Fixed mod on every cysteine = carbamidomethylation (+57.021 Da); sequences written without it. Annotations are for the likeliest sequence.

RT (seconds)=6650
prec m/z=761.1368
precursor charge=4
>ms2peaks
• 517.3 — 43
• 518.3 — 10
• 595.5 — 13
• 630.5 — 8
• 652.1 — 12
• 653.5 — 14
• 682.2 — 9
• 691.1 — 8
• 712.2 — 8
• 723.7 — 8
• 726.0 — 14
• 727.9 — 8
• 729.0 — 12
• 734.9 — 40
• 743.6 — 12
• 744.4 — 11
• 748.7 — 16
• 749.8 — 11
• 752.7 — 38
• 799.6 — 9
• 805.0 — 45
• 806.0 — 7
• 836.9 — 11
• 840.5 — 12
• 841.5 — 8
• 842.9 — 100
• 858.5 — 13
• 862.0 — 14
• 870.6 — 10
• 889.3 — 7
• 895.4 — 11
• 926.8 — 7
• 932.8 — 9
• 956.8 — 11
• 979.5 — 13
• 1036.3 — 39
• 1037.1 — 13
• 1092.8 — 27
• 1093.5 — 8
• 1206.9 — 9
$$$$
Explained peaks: y5 = 517.3, y6 = 630.5, y8 = 858.5, y13(2+) = 726.0, y16(2+) = 870.6, b11(2+) = 595.5, b12(2+) = 652.1, b18(2+) = 979.5, b18(3+) = 653.5, b19(2+) = 1036.3, b19(3+) = 691.1, b20(2+) = 1092.8, b20(3+) = 729.0, b22(2+) = 1206.9, b22(3+) = 805.0, b23(3+) = 842.9, b25(3+) = 895.4, b27(3+) = 956.8, y8-H2O = 840.5, y5 iso1 = 518.3
Putative peptide: DNHVLHVTDTGIGMTHNDLINNLGTIAR, 98%
Precursor mass error: +1.1 ppm; Cleavages seen: 10 of 27; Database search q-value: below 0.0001; Order not fixed by the main ion series: D1-G11, G13-T15, H16-D18, G24-T25, I26-A27

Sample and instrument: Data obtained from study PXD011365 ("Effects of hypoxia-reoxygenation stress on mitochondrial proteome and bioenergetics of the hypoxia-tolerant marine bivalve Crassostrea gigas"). Origin (species): Magallana gigas. Experimental condition: material: gill mitochondria; extract: phosphoprotein-enriched mitochondrial proteins. Protease for the digest: trypsin. Precursor fragmentation: CID. Fragment m/z values are accurate only to about 0.5.